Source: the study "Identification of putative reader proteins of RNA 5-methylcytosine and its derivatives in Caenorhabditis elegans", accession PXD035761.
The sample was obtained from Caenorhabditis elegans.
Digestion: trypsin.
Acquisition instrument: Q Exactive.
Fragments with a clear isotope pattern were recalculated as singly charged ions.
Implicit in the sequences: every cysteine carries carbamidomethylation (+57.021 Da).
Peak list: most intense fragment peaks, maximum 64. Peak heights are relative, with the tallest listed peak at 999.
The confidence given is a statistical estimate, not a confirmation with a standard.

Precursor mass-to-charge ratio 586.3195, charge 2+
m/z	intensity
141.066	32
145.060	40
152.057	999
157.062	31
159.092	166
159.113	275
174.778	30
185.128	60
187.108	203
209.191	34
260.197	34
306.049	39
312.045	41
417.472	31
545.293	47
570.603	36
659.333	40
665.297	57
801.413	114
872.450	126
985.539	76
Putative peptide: SVLAAANPVDSK (90%)
Intensity explained: 35%
Cleavages seen: 5 of 11
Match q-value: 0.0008
Protein match: DNA replication licensing factor mcm-4 (mcm-4, Q95XQ8)
Species: Caenorhabditis elegans
Precursor neutral mass: 1170.624 Da
Cleavage: one end was not made by the enzyme
Fragment assignments:
- a2+, 159.113
- b2+, 187.108
- y5+, 545.293
- y6+, 659.333
- y8+, 801.413
- y9+, 872.450
- y10+, 985.539